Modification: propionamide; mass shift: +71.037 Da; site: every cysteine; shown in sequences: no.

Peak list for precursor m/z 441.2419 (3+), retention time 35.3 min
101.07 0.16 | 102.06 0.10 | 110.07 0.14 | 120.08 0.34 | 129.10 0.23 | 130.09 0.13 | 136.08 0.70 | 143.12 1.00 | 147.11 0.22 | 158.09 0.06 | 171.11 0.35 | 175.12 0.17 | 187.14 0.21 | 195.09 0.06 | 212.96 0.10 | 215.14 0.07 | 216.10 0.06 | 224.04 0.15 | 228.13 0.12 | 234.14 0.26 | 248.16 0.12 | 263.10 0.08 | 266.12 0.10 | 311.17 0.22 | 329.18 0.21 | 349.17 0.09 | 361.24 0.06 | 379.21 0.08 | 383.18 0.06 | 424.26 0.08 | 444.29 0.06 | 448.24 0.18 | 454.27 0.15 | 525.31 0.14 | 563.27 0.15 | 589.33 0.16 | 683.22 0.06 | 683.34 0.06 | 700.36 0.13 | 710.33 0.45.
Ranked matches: {"LNTIYQNNLTK": "99%"}
PTMs: none
Explained intensity: 35%
Bond coverage: 6 of 10
Measured neutral mass: 1320.704 Da
Annotated peaks:
y1 +K	147.11
y2 +T	248.16
y3 +L	361.24
y5 +NN	589.33
b2 +LN	228.13
b3 +T	329.18
y1-H2O	129.10
y1-NH3	130.09
y6-NH3	700.36
b3-H2O	311.17
b4-H2O	424.26
imm(Q)	101.07
imm(Y)	136.08
Likely co-fragmented peptide: AVFDVDSK (2+), giving b2 171.11, y2 234.14, y3 349.17, y4 448.24, y5 563.27, y6 710.33

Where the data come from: The sample comes from Bos taurus. Experimental condition: strain: German Holstein; material: kidney cortex and medulla; medium: total mixed ration, 15% crude protein. The peptides result from digestion with trypsin. Measurements were performed with Q Exactive HF as the instrument.